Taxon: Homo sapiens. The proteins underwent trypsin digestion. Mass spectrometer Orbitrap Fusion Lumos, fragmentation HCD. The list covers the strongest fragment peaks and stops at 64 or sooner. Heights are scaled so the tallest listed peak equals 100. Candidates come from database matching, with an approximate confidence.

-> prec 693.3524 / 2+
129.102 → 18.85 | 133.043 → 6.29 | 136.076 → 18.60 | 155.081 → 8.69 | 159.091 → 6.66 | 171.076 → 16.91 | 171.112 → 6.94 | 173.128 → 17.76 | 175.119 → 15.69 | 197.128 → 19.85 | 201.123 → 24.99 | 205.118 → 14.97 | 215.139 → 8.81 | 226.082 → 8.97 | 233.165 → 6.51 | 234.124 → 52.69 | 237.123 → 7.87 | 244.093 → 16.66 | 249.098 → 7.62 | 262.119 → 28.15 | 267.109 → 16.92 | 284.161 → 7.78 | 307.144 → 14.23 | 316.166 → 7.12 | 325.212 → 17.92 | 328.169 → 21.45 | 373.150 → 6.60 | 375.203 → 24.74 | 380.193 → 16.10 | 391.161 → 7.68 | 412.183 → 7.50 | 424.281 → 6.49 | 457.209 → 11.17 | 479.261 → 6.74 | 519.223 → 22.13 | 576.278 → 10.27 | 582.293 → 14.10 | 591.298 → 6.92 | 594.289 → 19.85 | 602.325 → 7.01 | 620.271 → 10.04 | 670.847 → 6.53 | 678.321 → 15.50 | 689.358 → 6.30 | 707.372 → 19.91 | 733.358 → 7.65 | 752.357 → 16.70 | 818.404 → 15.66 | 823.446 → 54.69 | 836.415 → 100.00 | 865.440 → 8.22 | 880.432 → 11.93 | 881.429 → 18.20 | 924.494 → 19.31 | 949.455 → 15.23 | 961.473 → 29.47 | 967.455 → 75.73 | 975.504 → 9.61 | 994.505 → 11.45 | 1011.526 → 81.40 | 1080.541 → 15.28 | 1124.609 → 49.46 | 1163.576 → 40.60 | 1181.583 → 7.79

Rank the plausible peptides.
EHIVDLEMLTVS, firm

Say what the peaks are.
205.12 y2, 267.11 b2, 380.19 b3, 479.26 b4, 594.29 b5, 707.37 b6, 836.42 b7, 967.46 b8, 1080.54 b9, 1181.58 b10, 591.30 b10++, 249.10 b2-H2O, 576.28 b5-H2O, 689.36 b6-H2O, 818.40 b7-H2O, 1163.58 b10-H2O, 582.29 b10-H2O++